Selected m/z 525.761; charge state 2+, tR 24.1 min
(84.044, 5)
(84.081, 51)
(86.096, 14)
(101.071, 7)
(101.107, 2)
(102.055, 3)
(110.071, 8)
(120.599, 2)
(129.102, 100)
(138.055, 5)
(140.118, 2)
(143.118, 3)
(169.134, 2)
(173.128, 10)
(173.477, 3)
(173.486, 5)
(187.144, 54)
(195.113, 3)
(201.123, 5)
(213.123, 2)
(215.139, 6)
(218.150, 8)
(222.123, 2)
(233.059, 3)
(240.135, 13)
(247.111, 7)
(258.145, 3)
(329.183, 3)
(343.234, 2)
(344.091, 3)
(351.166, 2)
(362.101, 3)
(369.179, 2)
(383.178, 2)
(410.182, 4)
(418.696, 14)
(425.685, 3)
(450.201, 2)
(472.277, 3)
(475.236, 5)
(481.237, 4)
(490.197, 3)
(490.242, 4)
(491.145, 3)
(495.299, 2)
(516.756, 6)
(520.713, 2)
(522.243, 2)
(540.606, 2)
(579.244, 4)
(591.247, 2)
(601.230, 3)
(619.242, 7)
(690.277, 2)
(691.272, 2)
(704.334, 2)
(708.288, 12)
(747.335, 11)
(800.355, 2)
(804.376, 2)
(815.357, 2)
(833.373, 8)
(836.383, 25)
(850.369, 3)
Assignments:
84.044: imm. E-H2O
84.081: imm. K-NH3
86.096: imm. L/I
101.107: imm. K
102.055: imm. E
187.144: a2
201.123: y2-NH3
215.139: b2
218.150: y2
329.183: y3-H2O
343.234: b3
344.091: EEC-H2O internal
362.101: EEC internal
410.182: y7-NH3^2
418.696: y7^2
450.201: y4
472.277: b4
475.236: y8^2
481.237: b8^2
490.197: KEEC internal
491.145: EECE internal
516.756: prec-H2O^2
579.244: y5
690.277: y6-H2O
704.334: b6
708.288: y6
815.357: b7-H2O
833.373: b7
836.383: y7
Likeliest peptide: TLKEECEKA [very strong]
Chemical formula: C43H75N11O17S
Backbone bonds with an ion: 8 of 8
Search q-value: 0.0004
Protein: Nuclear mitotic apparatus protein 1 (NUMA1, Q14980)
Position in protein: 837-845
Taxon: Homo sapiens

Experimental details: Material from Homo sapiens was analysed. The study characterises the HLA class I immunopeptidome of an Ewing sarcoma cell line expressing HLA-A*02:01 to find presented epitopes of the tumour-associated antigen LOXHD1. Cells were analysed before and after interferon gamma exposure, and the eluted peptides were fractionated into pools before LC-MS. The sample: run type: fraction series; strain: SK-N-MC expressing HLA-A*02:01; material: cells; health: Ewing sarcoma; treatment: interferon gamma; dose: 100 IU/mL; time: 24 h; extract: HLA class I peptides (bb7.2 immunoprecipitation); fraction: 10. Enzyme field: none; sample not digested. The mass spectrometer used was Orbitrap Fusion, with HCD as the fragmentation method.